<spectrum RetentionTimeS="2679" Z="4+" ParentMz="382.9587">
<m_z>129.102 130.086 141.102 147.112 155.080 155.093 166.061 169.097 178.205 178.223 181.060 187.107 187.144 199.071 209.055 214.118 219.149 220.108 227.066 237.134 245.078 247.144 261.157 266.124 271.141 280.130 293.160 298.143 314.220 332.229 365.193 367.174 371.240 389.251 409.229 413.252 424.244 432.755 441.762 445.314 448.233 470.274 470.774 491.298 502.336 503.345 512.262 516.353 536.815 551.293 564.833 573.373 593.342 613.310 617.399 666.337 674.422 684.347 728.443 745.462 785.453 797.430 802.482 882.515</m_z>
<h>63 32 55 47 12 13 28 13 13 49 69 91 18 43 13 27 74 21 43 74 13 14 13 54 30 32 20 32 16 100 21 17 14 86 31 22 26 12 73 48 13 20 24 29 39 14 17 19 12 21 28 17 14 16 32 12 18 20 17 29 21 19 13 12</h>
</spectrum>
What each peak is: 129.102 -> y1-H2O; 130.086 -> y1-NH3; 147.112 -> y1; 227.066 -> b2-H2O; 245.078 -> b2; 371.240 -> y2-H2O; 389.251 -> y2; 470.274 -> y7++; 502.336 -> y3; 573.373 -> y4; 593.342 -> y9++; 674.422 -> y5; 785.453 -> y6-NH3; 802.482 -> y6
Top hit: EDVFVHQTAIK[GG]K, probability 0.99
PTMs: a diglycine remnant of ubiquitin on K11 | Elemental formula: C68H109N19O21 | Precursor mass error: +0.8 ppm | Intensity explained: 23% | Cleavages seen: 9 of 11 | Precursor neutral mass: 1527.806 Da | Order not shown by the fragments: E1-D2, F4-V5

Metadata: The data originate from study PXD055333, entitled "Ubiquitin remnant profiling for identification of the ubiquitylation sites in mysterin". Source species: Homo sapiens. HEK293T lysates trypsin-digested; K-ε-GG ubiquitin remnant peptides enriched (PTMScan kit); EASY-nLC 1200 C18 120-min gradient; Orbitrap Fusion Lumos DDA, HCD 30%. Sample conditions: strain: HEK293T; material: cells; genotype: mysterin ATPase mutant (K2426A/K2775A) overexpression; extract: K-ε-GG ubiquitin remnant peptide enrichment. The proteins had been digested by trypsin. Measured on Orbitrap Fusion Lumos (HCD).